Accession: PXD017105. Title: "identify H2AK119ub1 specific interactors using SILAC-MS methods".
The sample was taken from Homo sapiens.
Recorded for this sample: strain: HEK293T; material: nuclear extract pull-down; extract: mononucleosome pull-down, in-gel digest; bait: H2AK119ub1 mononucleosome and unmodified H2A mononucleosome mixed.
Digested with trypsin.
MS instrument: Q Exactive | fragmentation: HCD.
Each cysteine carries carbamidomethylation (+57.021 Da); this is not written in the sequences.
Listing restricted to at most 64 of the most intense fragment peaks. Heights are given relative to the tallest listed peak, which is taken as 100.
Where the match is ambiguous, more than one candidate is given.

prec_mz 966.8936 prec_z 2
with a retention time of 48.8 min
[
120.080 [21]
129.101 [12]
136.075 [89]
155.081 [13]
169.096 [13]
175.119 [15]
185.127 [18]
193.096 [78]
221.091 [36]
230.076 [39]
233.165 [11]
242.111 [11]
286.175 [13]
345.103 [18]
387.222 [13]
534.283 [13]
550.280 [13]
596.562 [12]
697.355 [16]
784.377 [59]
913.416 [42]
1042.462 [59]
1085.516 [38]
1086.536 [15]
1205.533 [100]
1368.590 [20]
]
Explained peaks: 185.127 y1 | 286.175 y2 | 387.222 y3 | 534.283 y4 | 697.355 y5 | 784.377 y6 | 913.416 y7 | 1042.462 y8 | 1205.533 y9 | 1368.590 y10 | 221.091 b2 | 193.096 a2 | 230.076 int. ND | 345.103 int. NDD | 120.080 immonium F | 136.075 immonium Y
First choice: GYNDDYYEESYFTTR[Label:13C(6)15N(4)]
Estimated probability: 0.99
Formula: C80[13C]6H111N15[15N]4O32
Share of listed intensity explained: 81%
Bonds covered: 11 of 14
Protein: Emerin (EMD, P50402)
Residues: 89-103
Species: Homo sapiens
Precursor neutral mass: 1931.773 Da
Residues the ladder does not order: G1-Y2, N3-D5